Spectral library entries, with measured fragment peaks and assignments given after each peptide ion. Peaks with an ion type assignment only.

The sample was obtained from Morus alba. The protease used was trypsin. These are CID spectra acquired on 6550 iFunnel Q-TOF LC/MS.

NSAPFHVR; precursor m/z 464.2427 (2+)
70.064:0.31 (imm(P))
184.073:0.13 (b2-18)
202.079:0.41 (b2)
273.113:0.35 (b3)
328.182:0.24 (y5(2+))
363.703:0.31 (y6(2+))
398.208:0.14 (y7-18(2+))
411.239:0.15 (y3)
455.235:0.33 (prec-18(2+))
654.291:0.25 (b6)
655.359:1.00 (y5)
Conf.: 0.90

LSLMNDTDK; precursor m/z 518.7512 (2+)
86.095:1.00 (imm(L/I))
104.050:0.07 (imm(M))
129.101:0.08 (y1-18)
173.128:0.29 (a2)
201.121:0.24 (b2)
296.194:0.06 (b3-18)
314.207:0.08 (b3)
418.696:0.12 (y7(2+))
509.742:0.04 (prec-18(2+))
510.236:0.16 (prec-17(2+))
592.250:0.11 (y5)
723.293:0.27 (y6)
836.375:0.28 (y7)
923.416:0.13 (y8)
Conf.: 0.95

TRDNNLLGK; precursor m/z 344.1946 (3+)
74.060:0.09 (y1(2+))
84.080:0.05 (imm(K-17))
86.095:1.00 (imm(L/I))
87.055:0.13 (imm(N))
88.038:0.08 (imm(D))
129.102:0.10 (y1-18)
147.111:0.12 (y1)
171.112:0.06 (int LG)
204.134:0.45 (y2)
241.128:0.04 (b2-17)
258.152:0.09 (b2)
301.135:0.06 (b5(2+))
317.218:0.69 (y3)
338.518:0.07 (prec-17(3+))
430.299:0.10 (y4)
487.232:0.12 (b4)
584.247:0.08 (b5-17)
601.265:0.27 (b5)
697.324:0.04 (b6-17)
Conf.: 0.99

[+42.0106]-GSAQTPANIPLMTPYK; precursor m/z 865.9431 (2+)
70.065:0.27 (imm(P))
74.059:0.16 (imm(T))
86.094:0.13 (imm(L/I))
129.102:0.11 (y1-18)
187.071:0.16 (b2)
240.094:0.26 (b3-18)
258.105:0.56 (b3)
386.164:0.27 (b4)
396.223:0.14 (int PANI)
407.230:0.24 (y3)
487.212:1.00 (b5)
508.276:0.31 (y4)
622.839:0.54 (y11(2+))
664.353:0.15 (y12-18(2+))
673.362:0.17 (y12(2+))
849.462:0.15 (y7)
856.936:0.56 (prec-18(2+))
882.420:0.30 (b9)
1076.578:0.18 (y9)
1244.673:0.76 (y11)
1345.714:0.33 (y12)
Conf.: 0.99